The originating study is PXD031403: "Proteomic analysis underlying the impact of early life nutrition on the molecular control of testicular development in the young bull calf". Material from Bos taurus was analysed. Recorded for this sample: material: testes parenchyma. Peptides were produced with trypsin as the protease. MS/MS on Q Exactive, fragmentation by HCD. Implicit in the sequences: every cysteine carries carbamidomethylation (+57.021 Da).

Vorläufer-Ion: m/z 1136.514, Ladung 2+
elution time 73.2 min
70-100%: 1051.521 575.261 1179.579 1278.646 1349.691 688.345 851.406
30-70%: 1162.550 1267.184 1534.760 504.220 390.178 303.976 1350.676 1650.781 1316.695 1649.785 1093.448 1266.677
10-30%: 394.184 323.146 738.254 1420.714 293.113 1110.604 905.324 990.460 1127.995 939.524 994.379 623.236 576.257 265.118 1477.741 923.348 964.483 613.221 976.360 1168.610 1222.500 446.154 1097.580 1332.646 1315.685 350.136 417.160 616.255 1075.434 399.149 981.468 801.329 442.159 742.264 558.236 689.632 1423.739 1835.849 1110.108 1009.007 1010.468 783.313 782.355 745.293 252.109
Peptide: YEGSGEDGGAAVQSLYIANHAY - confident, 99%
Chemical formula: C99H142N26O36 | Calculated mass: 2271.0080 Da | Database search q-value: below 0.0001 | From protein: Fructose-bisphosphate aldolase (ALDOC, A0A3S5ZPB0) | Observed mass: 2271.013 Da | Order taken from the database: Y1-E2, G5-E6, A21-Y22
Peak identities: 1051.521 y9+, 575.261 y5+, 1179.579 y10+, 1278.646 y11+, 1349.691 y12+, 688.345 y6+, 851.406 y7+, 1162.550 y10-NH3+, 1534.760 y15+, 504.220 y4+, 390.178 y3+, 1650.781 y16+ isotope, 1649.785 y16+, 1093.448 b12+, 394.184 internal ANHA, 323.146 internal ANH, 738.254 b7+, 1420.714 y13+, 293.113 b2+, 905.324 b10-H2O+, 990.460 y20++, 1127.995 prec-NH3++, 994.379 b11+, 623.236 b6+, 265.118 a2+, 1477.741 y14+, 923.348 b10+, 964.483 y8+, 976.360 b11-H2O+, 1332.646 y12-NH3+, 350.136 b3+, 1075.434 b12-H2O+, 981.468 y20-H2O++, 558.236 y5-NH3+, 1835.849 y18+, 1010.468 b20++, 252.109 internal NH